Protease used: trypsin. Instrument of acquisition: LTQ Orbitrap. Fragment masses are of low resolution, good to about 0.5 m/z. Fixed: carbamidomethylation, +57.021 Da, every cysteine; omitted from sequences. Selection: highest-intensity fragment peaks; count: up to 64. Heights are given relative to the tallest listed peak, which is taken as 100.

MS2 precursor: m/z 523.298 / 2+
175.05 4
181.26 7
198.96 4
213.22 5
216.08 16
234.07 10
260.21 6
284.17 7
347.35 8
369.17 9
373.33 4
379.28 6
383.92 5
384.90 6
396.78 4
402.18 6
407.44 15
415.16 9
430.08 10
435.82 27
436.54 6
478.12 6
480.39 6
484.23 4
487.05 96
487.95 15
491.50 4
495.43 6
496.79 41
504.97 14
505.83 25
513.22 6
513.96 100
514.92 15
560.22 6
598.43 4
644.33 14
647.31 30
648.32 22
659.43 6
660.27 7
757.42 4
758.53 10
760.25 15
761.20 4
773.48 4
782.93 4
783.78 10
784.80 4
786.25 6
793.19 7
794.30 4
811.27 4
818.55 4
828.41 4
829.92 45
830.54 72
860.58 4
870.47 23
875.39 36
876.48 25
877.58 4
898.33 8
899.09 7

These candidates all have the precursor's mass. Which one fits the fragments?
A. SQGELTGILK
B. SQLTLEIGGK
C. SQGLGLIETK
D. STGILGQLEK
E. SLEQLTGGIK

Best fit: A
How many b and y ions does each candidate match? 11 for A, 4 for B, 5 for C, 1 for D and 3 for E.

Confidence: 99%
Ion assignments:
  198.96 b2-NH3+
  216.08 b2+
  260.21 y2+
  373.33 y3+
  383.92 b4-H2O+
  384.90 b4-NH3+
  402.18 b4+
  430.08 y4+
  513.22 y5-H2O+
  513.96 precursor-H2O++
  644.33 y6+
  773.48 y7+
  786.25 b8+
  830.54 y8+